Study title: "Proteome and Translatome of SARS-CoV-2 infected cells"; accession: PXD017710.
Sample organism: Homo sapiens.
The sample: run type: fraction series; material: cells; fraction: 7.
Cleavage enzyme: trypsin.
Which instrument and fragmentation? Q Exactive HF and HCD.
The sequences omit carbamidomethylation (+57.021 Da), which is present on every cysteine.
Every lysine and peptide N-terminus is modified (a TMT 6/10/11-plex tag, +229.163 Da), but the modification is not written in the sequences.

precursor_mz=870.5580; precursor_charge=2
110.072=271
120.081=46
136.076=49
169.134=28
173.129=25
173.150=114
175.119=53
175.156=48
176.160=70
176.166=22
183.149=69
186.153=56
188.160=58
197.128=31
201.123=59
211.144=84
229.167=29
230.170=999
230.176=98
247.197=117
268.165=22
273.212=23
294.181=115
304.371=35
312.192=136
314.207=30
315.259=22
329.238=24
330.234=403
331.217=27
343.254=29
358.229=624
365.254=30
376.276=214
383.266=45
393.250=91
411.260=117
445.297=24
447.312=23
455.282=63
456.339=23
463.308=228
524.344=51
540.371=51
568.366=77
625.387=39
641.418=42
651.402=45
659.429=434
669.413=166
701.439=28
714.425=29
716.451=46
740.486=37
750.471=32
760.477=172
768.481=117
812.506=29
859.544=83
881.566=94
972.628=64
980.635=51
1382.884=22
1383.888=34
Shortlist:
* QPLTVIVTPVSK | 99%
Molecular formula: C75[13C]8H144N16[15N]2O21 | Precursor mass error: +3.0 ppm | Measured neutral mass: 1739.101 Da | Residues whose order the peaks leave open: P9-V10
Fragment annotation:
PV-28 internal: 169.134
TV-28 internal: 173.129
PL-28 internal: 183.149
PV internal: 197.128
TV internal: 201.123
PL internal: 211.144
intact tag: 230.170
PLT-18 internal: 294.181
PLT internal: 312.192
LTV internal: 314.207
a1: 330.234
b1: 358.229
y1: 376.276
PLTV internal: 411.260
y2-18: 445.297
b2: 455.282
y2: 463.308
PLTVI internal: 524.344
a3: 540.371
b3: 568.366
y4-18: 641.418
b4-18: 651.402
y4: 659.429
b4: 669.413
a5: 740.486
b5-18: 750.471
y5: 760.477
b5: 768.481
y6: 859.544
b6: 881.566
y7: 972.628
b7: 980.635
y11: 1382.884
y11 M+1: 1383.888